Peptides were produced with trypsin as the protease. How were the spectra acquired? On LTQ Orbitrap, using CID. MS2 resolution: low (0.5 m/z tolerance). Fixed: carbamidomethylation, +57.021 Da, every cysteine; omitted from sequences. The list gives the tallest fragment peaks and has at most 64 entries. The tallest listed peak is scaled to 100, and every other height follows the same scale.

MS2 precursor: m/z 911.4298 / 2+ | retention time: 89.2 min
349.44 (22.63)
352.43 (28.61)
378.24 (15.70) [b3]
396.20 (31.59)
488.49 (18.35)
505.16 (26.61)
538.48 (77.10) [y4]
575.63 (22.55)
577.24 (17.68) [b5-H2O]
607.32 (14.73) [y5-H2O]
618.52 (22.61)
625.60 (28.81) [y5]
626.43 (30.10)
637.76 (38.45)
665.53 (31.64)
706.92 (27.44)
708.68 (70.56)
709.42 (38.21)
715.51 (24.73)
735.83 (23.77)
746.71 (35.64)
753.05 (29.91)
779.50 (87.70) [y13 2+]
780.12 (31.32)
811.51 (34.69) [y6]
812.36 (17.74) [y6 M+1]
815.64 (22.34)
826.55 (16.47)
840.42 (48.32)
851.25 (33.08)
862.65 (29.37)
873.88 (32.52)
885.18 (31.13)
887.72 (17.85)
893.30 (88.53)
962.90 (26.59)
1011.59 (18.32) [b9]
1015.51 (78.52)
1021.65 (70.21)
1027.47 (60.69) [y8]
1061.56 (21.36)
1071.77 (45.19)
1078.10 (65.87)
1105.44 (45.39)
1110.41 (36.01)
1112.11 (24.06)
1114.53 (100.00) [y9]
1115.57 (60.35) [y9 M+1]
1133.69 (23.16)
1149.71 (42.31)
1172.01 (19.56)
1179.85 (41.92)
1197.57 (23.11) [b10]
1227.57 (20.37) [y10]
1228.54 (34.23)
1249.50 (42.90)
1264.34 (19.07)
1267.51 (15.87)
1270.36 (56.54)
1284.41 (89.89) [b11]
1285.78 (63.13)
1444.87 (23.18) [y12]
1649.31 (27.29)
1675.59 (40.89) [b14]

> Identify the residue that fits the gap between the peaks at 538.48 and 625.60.
A difference of 87.12 is observed; it matches serine (S), residue mass 87.03.

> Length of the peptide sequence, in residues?
Length: 15 residues.

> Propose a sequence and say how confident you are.
#1 TYLGCISTDWSPFFK: 0.99

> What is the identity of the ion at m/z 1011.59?
The annotation at m/z 1011.59 is b9, which stands for the first 9 residues (TYLGCISTD), charge 1+.

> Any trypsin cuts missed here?
Zero.